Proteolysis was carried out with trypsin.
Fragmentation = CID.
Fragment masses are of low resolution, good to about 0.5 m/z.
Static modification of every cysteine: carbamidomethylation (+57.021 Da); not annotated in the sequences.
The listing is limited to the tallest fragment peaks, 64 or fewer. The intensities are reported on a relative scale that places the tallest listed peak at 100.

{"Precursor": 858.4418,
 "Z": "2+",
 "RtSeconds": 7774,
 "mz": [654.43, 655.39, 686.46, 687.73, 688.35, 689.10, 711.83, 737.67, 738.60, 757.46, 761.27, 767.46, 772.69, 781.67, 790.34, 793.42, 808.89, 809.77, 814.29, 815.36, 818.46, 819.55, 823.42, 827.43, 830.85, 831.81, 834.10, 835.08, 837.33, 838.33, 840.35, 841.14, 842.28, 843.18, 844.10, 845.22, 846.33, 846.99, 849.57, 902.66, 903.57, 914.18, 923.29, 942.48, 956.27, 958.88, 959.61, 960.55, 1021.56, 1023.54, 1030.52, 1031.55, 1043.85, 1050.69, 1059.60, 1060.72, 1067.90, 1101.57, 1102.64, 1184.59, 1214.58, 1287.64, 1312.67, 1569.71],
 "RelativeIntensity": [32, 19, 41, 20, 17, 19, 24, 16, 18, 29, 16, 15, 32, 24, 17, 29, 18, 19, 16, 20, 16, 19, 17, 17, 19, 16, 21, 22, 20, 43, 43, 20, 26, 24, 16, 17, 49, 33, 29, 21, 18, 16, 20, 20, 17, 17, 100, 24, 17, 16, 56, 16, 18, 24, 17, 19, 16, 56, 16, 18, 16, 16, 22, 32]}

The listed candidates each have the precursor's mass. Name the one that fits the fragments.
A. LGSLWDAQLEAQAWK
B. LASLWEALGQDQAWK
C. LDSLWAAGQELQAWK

LDSLWAAGQELQAWK, labeled C. Count the b and y ions that match: 4 for A, 3 for B and 12 for C.

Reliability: near certain
Peak annotations: 686.46 (b6); 757.46 (b7); 814.29 (b8); 849.57 (precursor-H2O++); 902.66 (y7); 942.48 (b9); 959.61 (y8); 960.55 (y8 isotope); 1030.52 (y9); 1031.55 (y9 isotope); 1101.57 (y10); 1102.64 (y10 isotope); 1184.59 (b11); 1287.64 (y11); 1312.67 (b12); 1569.71 (b14)